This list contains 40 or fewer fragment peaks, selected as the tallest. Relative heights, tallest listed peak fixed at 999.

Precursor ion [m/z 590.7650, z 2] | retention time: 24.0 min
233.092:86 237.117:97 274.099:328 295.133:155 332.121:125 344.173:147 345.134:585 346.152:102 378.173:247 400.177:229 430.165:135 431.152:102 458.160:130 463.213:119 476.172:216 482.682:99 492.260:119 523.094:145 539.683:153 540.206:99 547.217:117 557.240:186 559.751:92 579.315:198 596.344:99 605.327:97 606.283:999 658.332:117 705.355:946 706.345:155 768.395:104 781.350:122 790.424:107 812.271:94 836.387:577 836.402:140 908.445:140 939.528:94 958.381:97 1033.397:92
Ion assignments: 378.173 -> y3 +AC[Carbamidomethyl]K, 606.283 -> y5 +DL, 705.355 -> y6 +V, 836.402 -> y7 +M, 274.099 -> b3 +SGE, 345.134 -> b4 +A, 476.172 -> b5 +M, 295.133 -> y5-NH3²⁺, 344.173 -> y6-H2O²⁺, 458.160 -> b5-H2O, 557.240 -> b6-H2O, 332.121 -> int. EAM
Best candidate: SGEAMVDLAC[Carbamidomethyl]K
Probability correct: 99%
Molecular formula: C47H81N13O18S2
Monoisotopic mass: 1179.5264 Da
Precursor error: -9.3 ppm
Explained intensity: 53%
Bond coverage: 5 of 10
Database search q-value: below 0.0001
Order not shown by the fragments: S1-E3, D7-L8, A9-K11

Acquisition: The protein sample was treated with trypsin for digestion.